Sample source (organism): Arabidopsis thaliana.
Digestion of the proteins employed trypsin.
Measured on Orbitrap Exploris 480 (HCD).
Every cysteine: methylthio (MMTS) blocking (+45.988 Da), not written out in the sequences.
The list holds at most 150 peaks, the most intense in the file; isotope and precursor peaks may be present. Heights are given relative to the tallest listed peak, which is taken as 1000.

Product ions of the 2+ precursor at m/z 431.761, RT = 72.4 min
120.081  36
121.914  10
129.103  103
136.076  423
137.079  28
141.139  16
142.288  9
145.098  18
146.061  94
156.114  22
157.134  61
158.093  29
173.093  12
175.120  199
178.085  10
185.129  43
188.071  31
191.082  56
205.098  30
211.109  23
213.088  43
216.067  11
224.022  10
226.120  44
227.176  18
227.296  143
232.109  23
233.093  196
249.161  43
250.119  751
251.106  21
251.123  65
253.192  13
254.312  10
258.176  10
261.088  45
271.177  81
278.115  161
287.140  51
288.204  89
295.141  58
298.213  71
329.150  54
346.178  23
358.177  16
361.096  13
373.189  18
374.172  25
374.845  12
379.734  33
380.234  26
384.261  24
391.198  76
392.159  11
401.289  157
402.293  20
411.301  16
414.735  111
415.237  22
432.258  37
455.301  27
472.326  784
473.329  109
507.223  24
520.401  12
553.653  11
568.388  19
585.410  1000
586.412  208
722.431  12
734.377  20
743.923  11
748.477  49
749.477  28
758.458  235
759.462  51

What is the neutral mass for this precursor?
The neutral mass is 861.507 Da, from (m/z − 1.00728) × 2.

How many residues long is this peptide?
The peptide has 7 residues.

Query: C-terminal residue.
Arginine [R].

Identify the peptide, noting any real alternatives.
NYLALIR [99%]

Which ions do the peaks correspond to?
136.08: imm. Y
137.08: imm. Y isotope
157.13: LA-CO internal
158.09: y1-NH3
175.12: y1
185.13: LA internal
227.18: LI internal
250.12: a2
251.12: a2 isotope
261.09: b2-NH3
271.18: y2-NH3
278.12: b2
288.20: y2
298.21: LAL internal
373.19: b3-H2O
374.17: b3-NH3
384.26: y3-NH3
391.20: b3
401.29: y3
402.29: y3 isotope
411.30: LALI internal
455.30: y4-NH3
472.33: y4
473.33: y4 isotope
568.39: y5-NH3
585.41: y5
586.41: y5 isotope
748.48: y6
749.48: y6 isotope